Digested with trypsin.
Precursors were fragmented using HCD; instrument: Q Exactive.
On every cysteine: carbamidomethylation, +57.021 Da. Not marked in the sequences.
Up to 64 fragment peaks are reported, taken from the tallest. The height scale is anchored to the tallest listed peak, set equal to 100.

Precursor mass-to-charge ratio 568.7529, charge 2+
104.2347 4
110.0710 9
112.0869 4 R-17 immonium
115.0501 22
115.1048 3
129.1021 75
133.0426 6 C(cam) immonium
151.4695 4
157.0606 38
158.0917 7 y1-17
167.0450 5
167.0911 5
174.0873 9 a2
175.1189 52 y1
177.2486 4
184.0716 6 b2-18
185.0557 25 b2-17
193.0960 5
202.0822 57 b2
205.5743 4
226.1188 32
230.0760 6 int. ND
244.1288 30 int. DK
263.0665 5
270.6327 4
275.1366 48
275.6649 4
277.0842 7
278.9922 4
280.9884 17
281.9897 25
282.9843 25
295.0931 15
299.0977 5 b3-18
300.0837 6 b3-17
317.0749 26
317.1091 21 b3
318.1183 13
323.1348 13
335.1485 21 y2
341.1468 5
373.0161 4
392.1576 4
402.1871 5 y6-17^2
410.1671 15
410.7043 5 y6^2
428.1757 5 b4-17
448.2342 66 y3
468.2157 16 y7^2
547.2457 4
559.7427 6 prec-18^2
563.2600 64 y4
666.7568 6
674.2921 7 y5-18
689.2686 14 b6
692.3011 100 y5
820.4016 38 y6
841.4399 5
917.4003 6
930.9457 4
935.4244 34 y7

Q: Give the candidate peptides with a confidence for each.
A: SNDKEDLCR (0.99)

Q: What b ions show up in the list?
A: b2, b3 and b6.

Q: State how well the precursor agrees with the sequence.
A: The calculated m/z equals 568.7537; accordingly, the error equals -1.4 ppm.

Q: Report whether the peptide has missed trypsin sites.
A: Cleavage was missed after K4, for a total of 1.

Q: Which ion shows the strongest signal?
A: m/z 692.3011 is labelled y5, which refers to the last 5 residues (EDLCR), charge 1+.